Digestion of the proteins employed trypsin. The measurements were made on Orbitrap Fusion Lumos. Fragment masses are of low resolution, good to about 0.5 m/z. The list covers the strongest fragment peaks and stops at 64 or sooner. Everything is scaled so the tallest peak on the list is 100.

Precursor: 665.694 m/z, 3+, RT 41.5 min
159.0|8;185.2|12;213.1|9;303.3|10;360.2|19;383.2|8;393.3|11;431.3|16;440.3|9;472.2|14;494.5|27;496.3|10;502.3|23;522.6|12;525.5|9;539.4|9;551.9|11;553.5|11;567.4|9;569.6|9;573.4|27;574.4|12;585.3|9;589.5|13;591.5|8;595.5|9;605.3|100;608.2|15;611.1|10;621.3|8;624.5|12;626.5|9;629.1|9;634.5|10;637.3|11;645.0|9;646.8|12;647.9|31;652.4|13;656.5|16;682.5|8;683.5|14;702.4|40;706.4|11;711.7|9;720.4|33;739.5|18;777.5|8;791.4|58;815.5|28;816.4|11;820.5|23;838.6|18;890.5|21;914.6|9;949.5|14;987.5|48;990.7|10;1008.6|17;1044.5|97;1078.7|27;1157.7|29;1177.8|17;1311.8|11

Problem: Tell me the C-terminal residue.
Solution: Arginine (R)

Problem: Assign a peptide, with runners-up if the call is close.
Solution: VLTAGPLWLGPVADPDFAR [confident]

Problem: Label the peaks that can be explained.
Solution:
ion	m/z
y3	393.3
y5	605.3
y5++	303.3
y6	720.4
y7	791.4
y8	890.5
y9	987.5
y9++	494.5
y10	1044.5
y11	1157.7
y14++	777.5
b2	213.1
b6	539.4
b7	652.4
b8	838.6
b10	1008.6
b11++	553.5
y6-H2O	702.4
b7-H2O	634.5
b8-H2O	820.5
a2	185.2
imm W	159.0

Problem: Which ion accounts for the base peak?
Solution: Assignment for m/z 605.3: y5, i.e. the last 5 residues (PDFAR), charge 1+.